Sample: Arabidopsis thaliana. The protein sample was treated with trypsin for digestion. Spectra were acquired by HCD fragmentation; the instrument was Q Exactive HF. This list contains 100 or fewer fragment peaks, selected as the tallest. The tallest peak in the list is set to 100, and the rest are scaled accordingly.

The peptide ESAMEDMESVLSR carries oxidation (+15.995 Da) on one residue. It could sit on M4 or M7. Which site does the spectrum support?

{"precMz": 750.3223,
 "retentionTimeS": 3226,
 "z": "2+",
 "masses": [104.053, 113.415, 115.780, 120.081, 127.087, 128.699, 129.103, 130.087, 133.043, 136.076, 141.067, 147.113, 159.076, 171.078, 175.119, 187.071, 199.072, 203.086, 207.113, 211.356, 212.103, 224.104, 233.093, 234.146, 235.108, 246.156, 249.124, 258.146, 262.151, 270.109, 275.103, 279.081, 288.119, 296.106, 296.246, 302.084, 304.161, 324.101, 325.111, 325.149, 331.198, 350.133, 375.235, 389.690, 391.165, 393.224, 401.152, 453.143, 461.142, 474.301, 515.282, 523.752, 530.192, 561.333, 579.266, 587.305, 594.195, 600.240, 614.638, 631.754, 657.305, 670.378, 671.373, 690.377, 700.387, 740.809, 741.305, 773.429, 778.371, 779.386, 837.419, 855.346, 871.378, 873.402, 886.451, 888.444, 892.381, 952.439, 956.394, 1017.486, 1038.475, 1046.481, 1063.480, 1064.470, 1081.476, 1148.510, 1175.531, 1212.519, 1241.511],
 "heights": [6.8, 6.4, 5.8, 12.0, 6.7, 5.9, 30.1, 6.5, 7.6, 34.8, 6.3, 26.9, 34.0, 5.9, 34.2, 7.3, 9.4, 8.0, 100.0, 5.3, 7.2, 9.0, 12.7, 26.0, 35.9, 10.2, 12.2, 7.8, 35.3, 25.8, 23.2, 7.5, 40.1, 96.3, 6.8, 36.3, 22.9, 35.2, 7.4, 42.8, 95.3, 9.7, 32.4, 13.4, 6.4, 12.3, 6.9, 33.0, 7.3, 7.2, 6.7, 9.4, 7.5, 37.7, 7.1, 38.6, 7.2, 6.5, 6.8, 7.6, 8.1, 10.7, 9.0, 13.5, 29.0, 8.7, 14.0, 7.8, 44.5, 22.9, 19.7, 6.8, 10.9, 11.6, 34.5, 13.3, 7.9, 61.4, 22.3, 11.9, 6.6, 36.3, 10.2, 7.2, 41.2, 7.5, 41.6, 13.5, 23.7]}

The ion evidence from y7 at 837.419, y8 at 952.439 and y9 at 1081.476 matches a modified M7 and not a modification on M4. The modification sits at M7, so the peptide is ESAMEDM[Oxidation]ESVLSR.

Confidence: 99%
Fragment matches: 175.119 = y1 | 262.151 = y2 | 375.235 = y3 | 474.301 = y4 | 561.333 = y5 | 690.377 = y6 | 837.419 = y7 | 952.439 = y8 | 1081.476 = y9 | 1212.519 = y10 | 288.119 = b3 | 888.444 = y8-CH4SO | 1017.486 = y9-CH4SO | 1063.480 = y9-H2O | 1064.470 = y9-NH3 | 199.072 = b2-H2O | 270.109 = b3-H2O | 401.152 = b4-H2O | 530.192 = b5-H2O | 741.305 = parent-H2O 2+ | 104.053 = Imm-M
Likely also present: SFDDTDM[Oxidation]PEIPSK/2 at m/z 749.32, with 147.113 = y1 | 234.146 = y2 | 235.108 = b2 | 331.198 = y3 | 350.133 = b3 | 670.378 = y6 | 1148.510 = y10